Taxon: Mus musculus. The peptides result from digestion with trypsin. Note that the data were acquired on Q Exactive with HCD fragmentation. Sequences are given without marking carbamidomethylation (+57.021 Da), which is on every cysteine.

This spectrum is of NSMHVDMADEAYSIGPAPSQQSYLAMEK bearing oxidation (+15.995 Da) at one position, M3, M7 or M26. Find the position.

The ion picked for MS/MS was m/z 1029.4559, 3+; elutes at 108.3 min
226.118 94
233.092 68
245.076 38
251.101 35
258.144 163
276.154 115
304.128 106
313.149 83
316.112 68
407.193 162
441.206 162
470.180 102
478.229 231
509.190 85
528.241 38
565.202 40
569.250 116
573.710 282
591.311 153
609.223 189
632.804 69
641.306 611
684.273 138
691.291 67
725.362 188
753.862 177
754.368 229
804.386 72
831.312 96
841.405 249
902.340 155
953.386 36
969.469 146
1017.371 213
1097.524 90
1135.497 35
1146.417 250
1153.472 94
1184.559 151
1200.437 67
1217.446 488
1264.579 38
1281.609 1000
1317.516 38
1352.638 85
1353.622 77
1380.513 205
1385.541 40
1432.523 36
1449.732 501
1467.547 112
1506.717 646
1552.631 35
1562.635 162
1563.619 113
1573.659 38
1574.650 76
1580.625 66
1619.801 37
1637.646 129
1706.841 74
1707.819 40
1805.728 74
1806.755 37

The modified site is M7, giving NSMHVDM[+15.9949]ADEAYSIGPAPSQQSYLAMEK. M7 accounts for b4 at 470.180, b5 at 569.250 and b6 at 684.273, which M3 cannot do. Fits M7, not M26: y11(2+) at 641.306, y11 at 1281.609 and y14 at 1506.717.

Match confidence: very high, 99%
Assigned peaks: 226.118 int GPA, 233.092 int YS-H2O, 245.076 int DE, 251.101 int YS, 258.144 y2-H2O, 276.154 y2, 313.149 int PSQ, 316.112 int ADE, 407.193 y3, 441.206 int PSQQ, 470.180 b4, 478.229 y4, 509.190 b9(2+), 528.241 int PSQQS, 565.202 b10-NH3(2+), 569.250 b5, 573.710 b10(2+), 591.311 y5, 609.223 b11(2+), 632.804 y11-NH3(2+), 641.306 y11(2+), 684.273 b6, 725.362 y13(2+), 753.862 y14(2+), 754.368 y6, 831.312 b7, 841.405 y7, 902.340 b8, 969.469 y8, 1017.371 b9, 1097.524 y9, 1146.417 b10, 1184.559 y10, 1200.437 b11-NH3, 1217.446 b11, 1264.579 y11-NH3, 1281.609 y11, 1352.638 y12, 1380.513 b12, 1467.547 b13, 1506.717 y14, 1552.631 a14, 1562.635 b14-H2O, 1563.619 b14-NH3, 1573.659 b15-CH4SO, 1580.625 b14, 1619.801 y15, 1637.646 b15, 1706.841 y16, 1805.728 b17